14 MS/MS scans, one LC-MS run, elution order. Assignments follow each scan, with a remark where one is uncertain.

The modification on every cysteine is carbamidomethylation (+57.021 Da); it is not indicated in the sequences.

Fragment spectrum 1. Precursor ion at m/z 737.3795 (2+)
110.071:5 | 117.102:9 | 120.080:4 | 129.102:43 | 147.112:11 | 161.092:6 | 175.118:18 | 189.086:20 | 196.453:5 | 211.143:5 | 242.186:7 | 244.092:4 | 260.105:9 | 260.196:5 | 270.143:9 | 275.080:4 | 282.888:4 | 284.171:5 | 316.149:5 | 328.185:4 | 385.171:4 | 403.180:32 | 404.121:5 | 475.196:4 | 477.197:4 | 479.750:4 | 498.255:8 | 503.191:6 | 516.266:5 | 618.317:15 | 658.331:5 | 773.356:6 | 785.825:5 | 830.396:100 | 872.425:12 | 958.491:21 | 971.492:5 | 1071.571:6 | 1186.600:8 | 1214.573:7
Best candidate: STVDLKPDTQVDR (99%)
Chemical formula: C61H104N18O24
Theoretical neutral mass: 1472.7471 Da
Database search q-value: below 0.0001
Order not fixed by the main ion series: S1-T2, P7-D8, T9-D12
What each peak is: 161.092 a2, 175.118 y1, 189.086 b2, 242.186 int. LK, 270.143 b3-H2O, 316.149 int. TVD, 328.185 int. VDL, 385.171 b4-H2O, 403.180 b4, 479.750 y8^2, 498.255 b5-H2O, 516.266 b5, 618.317 y5, 830.396 y7, 958.491 y8, 1071.571 y9, 1186.600 y10

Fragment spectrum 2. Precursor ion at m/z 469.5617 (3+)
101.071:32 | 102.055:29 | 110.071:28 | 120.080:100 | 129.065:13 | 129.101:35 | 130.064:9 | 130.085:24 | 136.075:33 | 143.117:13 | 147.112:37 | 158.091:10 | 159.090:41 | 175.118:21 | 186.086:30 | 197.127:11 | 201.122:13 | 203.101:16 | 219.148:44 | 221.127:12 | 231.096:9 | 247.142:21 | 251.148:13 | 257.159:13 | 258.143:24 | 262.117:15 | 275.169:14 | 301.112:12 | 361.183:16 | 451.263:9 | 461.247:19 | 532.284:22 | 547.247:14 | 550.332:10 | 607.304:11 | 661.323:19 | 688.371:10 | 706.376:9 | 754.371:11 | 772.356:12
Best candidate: VFNADAQEAWQK (99%)
Chemical formula: C63H91N17O20
Theoretical neutral mass: 1405.6626 Da
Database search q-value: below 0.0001
Order not fixed by the main ion series: V1-F2, A4-D5, A6-Q7
What each peak is: 101.071 Q immonium, 102.055 E immonium, 120.080 F immonium, 129.101 y1-H2O, 130.085 y1-NH3, 147.112 y1, 158.091 int. NA-CO, 159.090 W immonium, 186.086 int. NA, 219.148 a2, 247.142 b2, 257.159 y2-H2O, 258.143 y2-NH3, 262.117 int. FN, 275.169 y2, 301.112 int. NAD, 361.183 b3, 461.247 y3, 532.284 y4, 547.247 b5, 661.323 y5, 772.356 y6-NH3

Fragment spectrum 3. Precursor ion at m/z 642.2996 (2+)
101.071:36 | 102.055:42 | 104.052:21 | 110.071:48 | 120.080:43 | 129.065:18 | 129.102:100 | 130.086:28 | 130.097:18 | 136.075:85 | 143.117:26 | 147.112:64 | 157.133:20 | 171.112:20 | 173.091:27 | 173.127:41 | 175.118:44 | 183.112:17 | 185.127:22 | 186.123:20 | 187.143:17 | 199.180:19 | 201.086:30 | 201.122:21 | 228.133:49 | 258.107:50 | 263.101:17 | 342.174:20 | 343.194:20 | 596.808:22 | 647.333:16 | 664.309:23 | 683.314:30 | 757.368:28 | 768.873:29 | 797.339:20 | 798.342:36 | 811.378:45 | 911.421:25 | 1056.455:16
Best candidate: LNNMFEDSSVK (99%)
Chemical formula: C54H86N14O20S
Theoretical neutral mass: 1282.5864 Da
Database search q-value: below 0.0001
Order not fixed by the main ion series: L1-N2, E6-V10
What each peak is: 102.055 E immonium, 104.052 M immonium, 120.080 F immonium, 129.102 y1-H2O, 130.086 y1-NH3, 147.112 y1, 228.133 b2, 342.174 b3, 664.309 y6, 811.378 y7, 1056.455 y9

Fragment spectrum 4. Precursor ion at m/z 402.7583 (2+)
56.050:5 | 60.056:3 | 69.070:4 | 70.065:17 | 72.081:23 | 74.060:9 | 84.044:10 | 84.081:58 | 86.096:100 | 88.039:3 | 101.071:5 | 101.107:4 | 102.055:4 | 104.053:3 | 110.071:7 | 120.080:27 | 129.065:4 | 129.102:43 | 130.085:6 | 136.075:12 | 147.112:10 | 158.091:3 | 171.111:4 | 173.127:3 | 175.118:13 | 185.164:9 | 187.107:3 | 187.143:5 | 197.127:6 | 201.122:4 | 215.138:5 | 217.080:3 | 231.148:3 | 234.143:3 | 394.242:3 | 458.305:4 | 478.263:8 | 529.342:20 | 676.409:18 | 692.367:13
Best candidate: KFALLGR (95%)
Chemical formula: C38H65N11O8
Theoretical neutral mass: 803.5018 Da
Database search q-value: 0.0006
Order not fixed by the main ion series: L4-G6
What each peak is: 84.081 K-NH3 immonium, 86.096 L/I immonium, 101.107 a1, 120.080 F immonium, 158.091 y1-NH3, 175.118 y1, 394.242 p-NH3^2, 458.305 y4, 529.342 y5, 676.409 y6

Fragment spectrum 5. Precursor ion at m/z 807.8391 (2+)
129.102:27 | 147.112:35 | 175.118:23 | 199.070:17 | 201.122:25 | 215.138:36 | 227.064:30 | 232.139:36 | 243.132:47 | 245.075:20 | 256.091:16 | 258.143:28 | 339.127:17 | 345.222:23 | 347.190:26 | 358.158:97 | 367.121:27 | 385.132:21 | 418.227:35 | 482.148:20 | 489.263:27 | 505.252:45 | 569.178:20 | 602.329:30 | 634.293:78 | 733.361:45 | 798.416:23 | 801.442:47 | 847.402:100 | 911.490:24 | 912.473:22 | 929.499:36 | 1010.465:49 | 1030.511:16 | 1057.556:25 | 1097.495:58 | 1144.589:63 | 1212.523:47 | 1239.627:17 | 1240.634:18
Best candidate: EDGTDSYNVECLGR (99%)
Chemical formula: C64H99N19O28S
Theoretical neutral mass: 1613.6628 Da
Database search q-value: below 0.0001
Order not fixed by the main ion series: E1-D2, G3-T4
What each peak is: 175.118 y1, 227.064 b2-H2O, 232.139 y2, 245.075 b2, 345.222 y3, 385.132 b4-H2O, 505.252 y4, 634.293 y5, 733.361 y6, 847.402 y7, 1010.465 y8, 1097.495 y9, 1212.523 y10
Likely co-fragmented peptide: IEDLSQQAQLAAAEK, charge 2, m/z 807.92; its peaks: 147.112 y1, 243.132 b2, 347.190 y3, 358.158 b3, 418.227 y4, 489.263 y5, 801.442 y8, 929.499 y9, 1057.556 y10, 1144.589 y11

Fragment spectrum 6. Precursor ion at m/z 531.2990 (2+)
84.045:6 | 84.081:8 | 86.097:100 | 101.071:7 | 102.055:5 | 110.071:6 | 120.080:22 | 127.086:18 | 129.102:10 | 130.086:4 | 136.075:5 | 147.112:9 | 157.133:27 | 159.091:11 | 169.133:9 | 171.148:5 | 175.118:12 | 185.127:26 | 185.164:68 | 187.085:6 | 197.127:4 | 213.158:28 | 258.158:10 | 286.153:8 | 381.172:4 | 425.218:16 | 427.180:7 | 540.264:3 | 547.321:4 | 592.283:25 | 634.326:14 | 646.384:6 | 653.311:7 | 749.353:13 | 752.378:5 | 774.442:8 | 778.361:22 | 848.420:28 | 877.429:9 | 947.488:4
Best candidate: VIPVDDLYK (99%)
Chemical formula: C50H80N10O15
Theoretical neutral mass: 1060.5805 Da
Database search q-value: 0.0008
Order not fixed by the main ion series: V1-I2, D5-Y8
What each peak is: 84.081 K-NH3 immonium, 86.097 L/I immonium, 129.102 y1-H2O, 130.086 y1-NH3, 136.075 Y immonium, 147.112 y1, 169.133 int. PV-CO, 185.164 a2, 197.127 int. PV, 213.158 b2, 425.218 y7^2, 427.180 int. PVDD, 540.264 int. PVDDL, 653.311 y5, 752.378 y6

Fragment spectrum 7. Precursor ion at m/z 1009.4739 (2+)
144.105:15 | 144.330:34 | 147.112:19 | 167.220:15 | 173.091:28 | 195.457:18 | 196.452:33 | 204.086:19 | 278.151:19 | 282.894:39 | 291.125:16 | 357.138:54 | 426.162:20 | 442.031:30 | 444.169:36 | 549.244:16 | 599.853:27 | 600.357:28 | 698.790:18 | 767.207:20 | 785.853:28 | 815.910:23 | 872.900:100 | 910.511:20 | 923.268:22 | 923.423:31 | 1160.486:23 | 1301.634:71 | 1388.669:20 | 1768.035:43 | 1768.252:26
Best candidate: TATPGSDSPGQAVEAEEIMK (90%)
Chemical formula: C83H136N22O34S
Theoretical neutral mass: 2016.9310 Da
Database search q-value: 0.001
Order not fixed by the main ion series: T1-A2, P4-D7, P9-I18
What each peak is: 147.112 y1, 173.091 b2, 278.151 y2, 357.138 int. PGSD, 444.169 int. PGSDS, 872.900 y17^2, 923.423 y18^2, 1301.634 y12, 1388.669 y13

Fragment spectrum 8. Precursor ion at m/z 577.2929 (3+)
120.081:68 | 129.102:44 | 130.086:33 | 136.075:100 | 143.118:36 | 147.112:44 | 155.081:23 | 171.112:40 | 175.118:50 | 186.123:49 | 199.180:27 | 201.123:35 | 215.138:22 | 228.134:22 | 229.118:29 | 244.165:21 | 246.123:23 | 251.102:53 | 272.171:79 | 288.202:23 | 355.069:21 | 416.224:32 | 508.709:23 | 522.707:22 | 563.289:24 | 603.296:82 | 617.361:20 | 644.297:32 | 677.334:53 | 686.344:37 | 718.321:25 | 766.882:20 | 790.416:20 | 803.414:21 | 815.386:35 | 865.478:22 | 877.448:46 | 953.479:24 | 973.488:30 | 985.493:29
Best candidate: TPGVVEGHGYFLNPSR (60%) / something else (40%)
What each peak is: 120.081 F immonium, 136.075 Y immonium, 171.112 a2, 175.118 y1, 228.134 a3, 677.334 b13-H2O^2, 686.344 b13^2, 953.479 y8

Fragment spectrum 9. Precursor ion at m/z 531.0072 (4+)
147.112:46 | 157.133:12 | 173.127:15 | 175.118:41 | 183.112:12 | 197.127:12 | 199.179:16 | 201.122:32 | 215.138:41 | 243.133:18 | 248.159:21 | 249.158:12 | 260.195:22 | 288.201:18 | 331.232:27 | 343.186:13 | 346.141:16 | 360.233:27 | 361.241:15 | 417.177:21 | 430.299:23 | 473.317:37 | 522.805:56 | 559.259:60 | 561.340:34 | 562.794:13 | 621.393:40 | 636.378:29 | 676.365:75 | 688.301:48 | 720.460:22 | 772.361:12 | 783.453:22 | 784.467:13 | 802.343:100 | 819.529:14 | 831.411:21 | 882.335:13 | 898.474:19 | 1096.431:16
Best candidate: LEGCYTRDEVDFYLGKR (99%)
Chemical formula: C93H141N25O30S
Theoretical neutral mass: 2119.9997 Da
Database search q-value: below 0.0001
Order not fixed by the main ion series: L1-E2, G3-C4, Y5-V10, G15-K16
What each peak is: 175.118 y1, 215.138 a2, 243.133 b2, 360.233 y3, 473.317 y4, 636.378 y5, 783.453 y6, 831.411 y13^2, 898.474 y7
Likely co-fragmented peptide: QDVVFLITK, charge 2, m/z 531.81; its peaks: 147.112 y1, 248.159 y2, 361.241 y3, 621.393 y5, 720.460 y6, 819.529 y7

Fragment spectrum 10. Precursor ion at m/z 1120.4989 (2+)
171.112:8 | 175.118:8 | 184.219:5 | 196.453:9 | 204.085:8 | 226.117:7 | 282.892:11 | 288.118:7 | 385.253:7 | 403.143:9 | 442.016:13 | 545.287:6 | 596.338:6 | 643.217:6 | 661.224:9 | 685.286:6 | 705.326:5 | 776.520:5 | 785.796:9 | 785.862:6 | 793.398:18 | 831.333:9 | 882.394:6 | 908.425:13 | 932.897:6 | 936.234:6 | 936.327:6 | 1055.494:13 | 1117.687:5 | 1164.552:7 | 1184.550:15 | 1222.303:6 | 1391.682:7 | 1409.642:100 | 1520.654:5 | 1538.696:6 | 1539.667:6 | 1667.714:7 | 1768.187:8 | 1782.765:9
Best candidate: VATGEDEEPQEFDFTCPIR (99%)
Chemical formula: C96H142N24O36S
Theoretical neutral mass: 2238.9739 Da
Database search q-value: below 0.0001
Order not fixed by the main ion series: V1-A2, T3-E5, P9-Q10, F14-T15, P17-I18
What each peak is: 171.112 b2, 175.118 y1, 226.117 int. PQ, 288.118 int. TGE, 385.253 y3, 403.143 int. TGED, 545.287 y4, 705.326 y11^2, 793.398 y6, 831.333 b8, 908.425 y7, 1055.494 y8, 1184.550 y9, 1409.642 y11, 1538.696 y12, 1667.714 y13, 1782.765 y14

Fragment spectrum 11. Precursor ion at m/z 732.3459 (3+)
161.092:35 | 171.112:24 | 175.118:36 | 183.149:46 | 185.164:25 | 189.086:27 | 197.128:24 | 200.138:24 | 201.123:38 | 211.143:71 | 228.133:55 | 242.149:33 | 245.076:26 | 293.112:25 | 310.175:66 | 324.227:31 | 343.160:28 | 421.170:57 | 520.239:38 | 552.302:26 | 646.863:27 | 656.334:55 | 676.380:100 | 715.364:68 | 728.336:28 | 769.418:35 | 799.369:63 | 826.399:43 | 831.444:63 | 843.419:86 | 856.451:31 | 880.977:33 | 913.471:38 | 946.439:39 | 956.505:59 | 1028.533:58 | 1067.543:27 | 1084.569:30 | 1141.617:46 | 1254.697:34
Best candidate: TSYSVLSDEEQIQYEIYK (90%)
Chemical formula: C98H147N21O36
Theoretical neutral mass: 2194.0318 Da
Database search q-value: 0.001
Order not fixed by the main ion series: T1-S2, Y3-E10, E15-I16, Y17-K18
What each peak is: 161.092 a2, 189.086 b2, 310.175 y2, 421.170 b4-H2O, 520.239 b5-H2O, 552.302 y4, 715.364 y5, 826.399 y6-NH3, 843.419 y6, 956.505 y7, 1067.543 y8-NH3, 1084.569 y8

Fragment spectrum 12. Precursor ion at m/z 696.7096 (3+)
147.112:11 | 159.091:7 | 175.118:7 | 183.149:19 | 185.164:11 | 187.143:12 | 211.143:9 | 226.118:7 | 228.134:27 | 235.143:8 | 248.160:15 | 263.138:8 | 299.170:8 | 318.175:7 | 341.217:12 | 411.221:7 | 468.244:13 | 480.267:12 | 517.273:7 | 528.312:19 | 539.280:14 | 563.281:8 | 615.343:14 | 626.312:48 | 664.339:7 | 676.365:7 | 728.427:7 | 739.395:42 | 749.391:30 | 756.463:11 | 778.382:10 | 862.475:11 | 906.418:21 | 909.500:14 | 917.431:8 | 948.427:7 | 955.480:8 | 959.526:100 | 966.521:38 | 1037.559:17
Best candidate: VLQLTDSCIVPISYQVPR (90%)
Chemical formula: C93H154N24O28S
Theoretical neutral mass: 2087.1085 Da
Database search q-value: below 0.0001
Order not fixed by the main ion series: V1-Q3, L4-C8, I9-V10, S13-P17
What each peak is: 175.118 y1, 185.164 a2, 341.217 b3, 480.267 y8^2, 739.395 b7-H2O, 749.391 y6, 862.475 y7, 917.431 b8, 959.526 y8
Likely co-fragmented peptide: DKPSYDEIFYTLSPINGK, charge 3, m/z 696.35; its peaks: 147.112 y1, 318.175 y3, 528.312 y5, 615.343 y6, 728.427 y7, 948.427 b8

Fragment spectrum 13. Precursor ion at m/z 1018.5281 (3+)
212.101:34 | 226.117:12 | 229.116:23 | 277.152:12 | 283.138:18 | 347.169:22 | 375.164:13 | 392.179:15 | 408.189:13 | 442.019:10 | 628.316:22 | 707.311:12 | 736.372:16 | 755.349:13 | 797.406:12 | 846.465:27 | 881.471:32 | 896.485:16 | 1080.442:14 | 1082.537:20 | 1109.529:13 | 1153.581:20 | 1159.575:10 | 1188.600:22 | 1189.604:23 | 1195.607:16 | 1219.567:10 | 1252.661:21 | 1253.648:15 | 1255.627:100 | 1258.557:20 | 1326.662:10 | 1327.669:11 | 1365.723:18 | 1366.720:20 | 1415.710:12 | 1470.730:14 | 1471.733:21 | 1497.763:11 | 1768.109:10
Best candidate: LGWPLTEVGEAVYLAQAPGGYPFYLVDK (90%)
Chemical formula: C147H213N31O40
Theoretical neutral mass: 3052.5586 Da
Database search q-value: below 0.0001
Order not fixed by the main ion series: G2-E7, G9-E10, V12-Y13, L14-Q16, P18-Y21, P22-K28
What each peak is: 212.101 int. PGG, 226.117 int. APG, 283.138 int. APGG, 375.164 int. PGGY, 408.189 int. YPF, 628.316 y11^2, 797.406 b7, 881.471 y7, 896.485 b8, 1082.537 b10, 1153.581 b11, 1255.627 y11, 1326.662 y12, 1327.669 y12 isotope, 1415.710 b13, 1470.730 y27^2

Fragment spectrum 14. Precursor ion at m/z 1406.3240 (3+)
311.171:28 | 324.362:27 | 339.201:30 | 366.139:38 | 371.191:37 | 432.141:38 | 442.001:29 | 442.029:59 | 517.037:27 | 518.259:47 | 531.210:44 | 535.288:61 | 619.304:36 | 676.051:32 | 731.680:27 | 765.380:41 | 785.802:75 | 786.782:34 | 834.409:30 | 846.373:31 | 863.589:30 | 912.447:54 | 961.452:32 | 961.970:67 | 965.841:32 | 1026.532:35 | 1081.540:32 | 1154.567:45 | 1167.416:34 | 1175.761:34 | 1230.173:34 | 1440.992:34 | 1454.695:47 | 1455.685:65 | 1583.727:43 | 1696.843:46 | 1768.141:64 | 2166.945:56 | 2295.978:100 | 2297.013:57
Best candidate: [+42.0106]-SLQFTDEEFQEAWRELDEPQLEGGWELFTETMGVK (90%)
Chemical formula: C189H274N44O64S
Theoretical neutral mass: 4215.9259 Da
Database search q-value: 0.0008
Order not fixed by the main ion series: S1-Q3, D6-D17, P19-Q20, G23-W25, E26-L27, T29-E30, T31-K35
What each peak is: 339.201 int. PQL, 371.191 b3, 518.259 b4, 535.288 y5, 619.304 b5, 765.380 y7, 912.447 y8, 1154.567 y10, 1454.695 y13, 1583.727 y14, 1696.843 y15, 2166.945 b17, 2295.978 b18

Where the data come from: Taxon: Sparus aurata. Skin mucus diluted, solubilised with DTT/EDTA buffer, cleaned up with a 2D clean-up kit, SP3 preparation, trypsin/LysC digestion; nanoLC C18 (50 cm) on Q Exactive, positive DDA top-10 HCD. Digestion: trypsin. The peptides were measured on Q Exactive.